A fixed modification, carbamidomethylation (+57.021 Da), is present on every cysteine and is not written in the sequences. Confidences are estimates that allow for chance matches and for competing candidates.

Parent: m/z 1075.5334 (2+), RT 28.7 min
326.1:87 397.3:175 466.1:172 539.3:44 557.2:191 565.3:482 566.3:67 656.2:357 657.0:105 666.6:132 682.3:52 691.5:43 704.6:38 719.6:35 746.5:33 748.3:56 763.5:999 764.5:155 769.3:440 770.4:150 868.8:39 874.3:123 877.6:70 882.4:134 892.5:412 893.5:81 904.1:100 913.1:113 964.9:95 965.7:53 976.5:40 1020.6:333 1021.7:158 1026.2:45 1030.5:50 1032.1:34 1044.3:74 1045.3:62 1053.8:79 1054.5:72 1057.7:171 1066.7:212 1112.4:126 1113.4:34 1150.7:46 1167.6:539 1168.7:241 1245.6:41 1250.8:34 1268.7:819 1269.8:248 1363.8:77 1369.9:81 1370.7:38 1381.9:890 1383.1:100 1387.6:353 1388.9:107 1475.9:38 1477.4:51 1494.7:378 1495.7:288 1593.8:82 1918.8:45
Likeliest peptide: DN[Ammonia-loss]IACVILTFKEPFGTEGR (medium)
Fragment annotation:
b3	326.1
b4	397.3
b5-H2O	539.3
b5	557.2
b6	656.2
b6 iso1	657.0
y6	666.6
y12++	691.5
y7-NH3	746.5
y13++	748.3
y7	763.5
y7 iso1	764.5
b7	769.3
b7 iso1	770.4
y15++	877.6
b8	882.4
y8	892.5
y8 iso1	893.5
y16-H2O++	904.1
y16++	913.1
b9-H2O	965.7
y9	1020.6
y9 iso1	1021.7
precursor-H2O++	1066.7
y10-NH3	1150.7
y10	1167.6
y10 iso1	1168.7
y11-H2O	1250.8
y11	1268.7
y11 iso1	1269.8
y12-H2O	1363.8
b12-H2O	1369.9
y12	1381.9
b12	1387.6
y13	1494.7
y13 iso1	1495.7
y14	1593.8
b17	1918.8

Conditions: Origin (species): Homo sapiens. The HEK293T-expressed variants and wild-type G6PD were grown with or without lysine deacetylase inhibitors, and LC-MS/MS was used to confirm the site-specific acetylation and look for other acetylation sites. Sample conditions: strain: HEK293T; material: Flag-immunopurified G6PD from cells; genotype: G6PD site-specific acetyl-lysine K89; extract: in-gel trypsin digest of G6PD band. Protease for the digest: trypsin. Instrument: LTQ Orbitrap; fragmentation: CID. MS2 resolution: low (0.5 m/z tolerance).